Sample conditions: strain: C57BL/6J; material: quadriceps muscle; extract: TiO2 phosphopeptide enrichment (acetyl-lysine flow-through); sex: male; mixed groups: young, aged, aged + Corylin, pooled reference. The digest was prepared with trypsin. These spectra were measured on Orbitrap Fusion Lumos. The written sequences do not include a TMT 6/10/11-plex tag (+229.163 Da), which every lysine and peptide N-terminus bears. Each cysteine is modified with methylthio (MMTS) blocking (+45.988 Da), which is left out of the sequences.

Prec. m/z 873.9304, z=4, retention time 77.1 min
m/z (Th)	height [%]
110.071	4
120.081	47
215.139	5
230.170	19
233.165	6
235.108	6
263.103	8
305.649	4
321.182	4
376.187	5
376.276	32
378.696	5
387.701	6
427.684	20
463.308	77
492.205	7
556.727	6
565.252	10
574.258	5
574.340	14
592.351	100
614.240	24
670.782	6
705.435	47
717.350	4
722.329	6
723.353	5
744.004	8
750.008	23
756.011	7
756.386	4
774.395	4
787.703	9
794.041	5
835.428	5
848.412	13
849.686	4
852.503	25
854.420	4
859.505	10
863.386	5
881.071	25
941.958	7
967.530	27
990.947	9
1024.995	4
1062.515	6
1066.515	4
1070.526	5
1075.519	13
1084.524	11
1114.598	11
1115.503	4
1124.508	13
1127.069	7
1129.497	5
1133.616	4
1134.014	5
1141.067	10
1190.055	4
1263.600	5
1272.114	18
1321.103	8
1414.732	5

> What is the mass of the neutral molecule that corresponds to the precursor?
3491.692 Da. Working: subtract the proton mass 1.00728 from the m/z, then multiply by 4.

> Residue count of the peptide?
27 amino acid residues.

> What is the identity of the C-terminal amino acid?
K, that is, lysine.

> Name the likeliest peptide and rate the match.
GRS[+79.9663]EDEEDLGTARPSAPSTLFDFLESK - very high, 99%

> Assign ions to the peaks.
{"120.08": "immonium F", "215.14": "int TL", "230.17": "cleaved tag", "235.11": "int FD-CO", "263.10": "int FD", "305.65": "b3²⁺", "321.18": "b4-H3PO4²⁺", "376.19": "int LFD", "376.28": "y1", "378.70": "b5-H3PO4²⁺", "427.68": "b5²⁺", "463.31": "y2", "492.21": "b6²⁺", "556.73": "b7²⁺", "565.25": "b8-H3PO4²⁺", "574.34": "y3-H2O", "592.35": "y3", "614.24": "b8²⁺", "670.78": "b9²⁺", "705.44": "y4", "722.33": "b18³⁺", "756.01": "b19³⁺", "756.39": "b5-H3PO4", "852.50": "y5", "863.39": "b13²⁺", "881.07": "b22³⁺", "941.96": "b16-H3PO4²⁺", "967.53": "y6", "990.95": "b16²⁺", "1084.52": "b19-H3PO4²⁺", "1114.60": "y7", "1124.51": "b19-H2O²⁺", "1129.50": "b8-H3PO4", "1133.62": "y19²⁺", "1141.07": "b20-H3PO4²⁺", "1190.06": "b20²⁺", "1263.60": "b21²⁺", "1272.11": "b22-H3PO4²⁺", "1321.10": "b22²⁺"}

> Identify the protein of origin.
Tudor domain-containing protein 3 (Tdrd3, Q91W18), residues 347 to 373.

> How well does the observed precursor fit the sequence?
m/z calculated: 873.9289. Resulting error: +1.8 ppm.

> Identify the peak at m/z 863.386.
Peak m/z 863.386 -> b13²⁺: the first 13 residues (GRSEDEEDLGTAR), charge 2+.

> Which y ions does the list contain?
y1, y2, y3, y4, y5, y6, y7 and y19.